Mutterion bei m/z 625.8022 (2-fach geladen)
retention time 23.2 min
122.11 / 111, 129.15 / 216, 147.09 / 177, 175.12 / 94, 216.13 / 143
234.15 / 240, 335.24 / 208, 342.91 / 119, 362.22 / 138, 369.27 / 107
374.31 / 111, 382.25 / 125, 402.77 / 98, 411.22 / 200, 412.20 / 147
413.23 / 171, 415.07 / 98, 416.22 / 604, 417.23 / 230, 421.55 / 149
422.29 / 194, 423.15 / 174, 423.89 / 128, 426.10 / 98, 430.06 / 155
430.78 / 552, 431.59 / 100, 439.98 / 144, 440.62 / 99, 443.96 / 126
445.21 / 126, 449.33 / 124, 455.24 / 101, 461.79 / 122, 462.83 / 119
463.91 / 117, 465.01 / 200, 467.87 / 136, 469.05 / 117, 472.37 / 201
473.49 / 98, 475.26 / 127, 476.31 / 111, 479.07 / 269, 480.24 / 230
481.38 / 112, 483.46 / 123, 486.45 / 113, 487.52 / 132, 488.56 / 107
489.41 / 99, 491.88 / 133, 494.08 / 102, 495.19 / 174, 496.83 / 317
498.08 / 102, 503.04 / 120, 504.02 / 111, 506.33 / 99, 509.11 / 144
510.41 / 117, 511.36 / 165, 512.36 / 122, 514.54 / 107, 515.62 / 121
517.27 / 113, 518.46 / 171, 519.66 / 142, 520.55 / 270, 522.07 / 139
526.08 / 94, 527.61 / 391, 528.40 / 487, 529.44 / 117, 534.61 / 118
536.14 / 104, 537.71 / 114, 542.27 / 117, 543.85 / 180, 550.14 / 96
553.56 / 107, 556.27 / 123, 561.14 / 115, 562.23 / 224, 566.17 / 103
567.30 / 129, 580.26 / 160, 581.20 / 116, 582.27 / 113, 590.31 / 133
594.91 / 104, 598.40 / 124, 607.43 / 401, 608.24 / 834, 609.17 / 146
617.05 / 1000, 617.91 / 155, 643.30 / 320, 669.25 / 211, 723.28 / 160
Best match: RKQDDEGSTSK (confidence 0.99)
Formula: C48H83N17O22; Monoisotopic mass: 1249.5899 Da; Mass error: -0.0 ppm; Source protein: X-ray repair cross-complementing protein 6 (Xrcc6, P23475); Location: 541-551; Taxon: Mus musculus; Precursor neutral mass: 1249.590 Da; Stretches of unproven order: R1-Q3, E6-G7
Peak annotations: 129.15 (a1 or y1-H2O), 147.09 (y1), 234.15 (y2), 335.24 (y3), 413.23 (b3), 422.29 (y4), 511.36 (b4-NH3), 528.40 (b4), 529.44 (b4 M+1), 608.24 (y6), 609.17 (y6 M+1), 617.05 (prec-H2O 2+), 643.30 (b5), 723.28 (y7)

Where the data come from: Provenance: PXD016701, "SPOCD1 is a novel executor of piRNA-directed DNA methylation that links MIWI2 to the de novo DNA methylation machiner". The sample was obtained from Mus musculus. Experimental condition: material: foetal testis; time: embryonic day 16.5; genotype: wild type; treatment: benzonase; extract: anti-HA immunoprecipitation. Protein cleavage by trypsin. Peptides were fragmented with HCD and the spectra were recorded on Orbitrap Fusion Lumos. Fragment masses are of low resolution, good to about 0.5 m/z.